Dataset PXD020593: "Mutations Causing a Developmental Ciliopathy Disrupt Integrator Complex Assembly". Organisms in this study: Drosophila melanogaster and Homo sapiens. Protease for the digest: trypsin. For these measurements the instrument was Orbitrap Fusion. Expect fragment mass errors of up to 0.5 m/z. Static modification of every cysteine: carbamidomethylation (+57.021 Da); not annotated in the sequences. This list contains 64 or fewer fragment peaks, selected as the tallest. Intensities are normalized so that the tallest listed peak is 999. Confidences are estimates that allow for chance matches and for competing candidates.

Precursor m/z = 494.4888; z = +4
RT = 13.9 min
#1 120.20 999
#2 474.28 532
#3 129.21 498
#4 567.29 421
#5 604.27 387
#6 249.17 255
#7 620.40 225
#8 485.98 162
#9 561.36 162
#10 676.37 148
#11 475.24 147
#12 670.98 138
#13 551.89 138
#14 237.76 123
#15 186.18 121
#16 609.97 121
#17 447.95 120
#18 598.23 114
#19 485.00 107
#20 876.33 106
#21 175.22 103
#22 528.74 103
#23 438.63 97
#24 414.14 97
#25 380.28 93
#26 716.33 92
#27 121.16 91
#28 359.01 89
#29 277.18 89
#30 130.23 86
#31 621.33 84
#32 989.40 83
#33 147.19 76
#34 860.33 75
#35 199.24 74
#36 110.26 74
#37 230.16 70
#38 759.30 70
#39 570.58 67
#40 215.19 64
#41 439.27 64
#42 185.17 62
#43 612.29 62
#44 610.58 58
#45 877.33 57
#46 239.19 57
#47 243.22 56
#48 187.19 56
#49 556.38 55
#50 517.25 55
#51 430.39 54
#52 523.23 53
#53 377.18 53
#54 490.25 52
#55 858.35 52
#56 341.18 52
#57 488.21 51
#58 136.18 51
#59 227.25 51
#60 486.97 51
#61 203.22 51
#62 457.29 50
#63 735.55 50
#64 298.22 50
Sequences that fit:
  FEDNETHIICGGKPTTR [99%]
Mods: only the fixed ones | Explained intensity: 55% | Source protein: Integrator complex subunit 9 (IntS9, Q95TS5) | Taxon: Drosophila melanogaster | Measured neutral mass: 1973.926 Da | Order not fixed by the main ion series: G11-K13
Ion assignments:
#1 120.20 999 (Imm-F)
#2 474.28 532 (y4)
#3 129.21 498 (?)
#4 567.29 421 (y15(3+) or b15(3+))
#5 604.27 387 (?)
#6 249.17 255 (a2)
#7 620.40 225 (y11(2+))
#8 485.98 162 (?)
#9 561.36 162 (?)
#10 676.37 148 (?)
#11 475.24 147 (y4 M+1)
#12 670.98 138 (y12(2+))
#13 551.89 138 (y10(2+))
#14 237.76 123 (y4(2+))
#15 186.18 121 (?)
#16 609.97 121 (y16(3+))
#17 447.95 120 (y12(3+))
#18 598.23 114 (?)
#19 485.00 107 (?)
#20 876.33 106 (y8)
#21 175.22 103 (y1)
#22 528.74 103 (y14(3+))
#23 438.63 97 (y8(2+))
#24 414.14 97 (y11(3+))
#25 380.28 93 (?)
#26 716.33 92 (y7)
#27 121.16 91 (?)
#28 359.01 89 (y7(2+))
#29 277.18 89 (b2)
#30 130.23 86 (?)
#31 621.33 84 (?)
#32 989.40 83 (y9)
#33 147.19 76 (?)
#34 860.33 75 (?)
#35 199.24 74 (?)
#36 110.26 74 (Imm-H)
#37 230.16 70 (?)
#38 759.30 70 (?)
#39 570.58 67 (?)
#40 215.19 64 (?)
#41 439.27 64 (?)
#42 185.17 62 (?)
#43 612.29 62 (?)
#44 610.58 58 (?)
#45 877.33 57 (y8 M+1)
#46 239.19 57 (?)
#47 243.22 56 (?)
#48 187.19 56 (?)
#49 556.38 55 (?)
#50 517.25 55 (?)
#51 430.39 54 (?)
#52 523.23 53 (?)
#53 377.18 53 (y3)
#54 490.25 52 (?)
#55 858.35 52 (?)
#56 341.18 52 (?)
#57 488.21 51 (b4-18)
#58 136.18 51 (?)
#59 227.25 51 (?)
#60 486.97 51 (?)
#61 203.22 51 (?)
#62 457.29 50 (y4-17)
#63 735.55 50 (y13(2+))
#64 298.22 50 (?)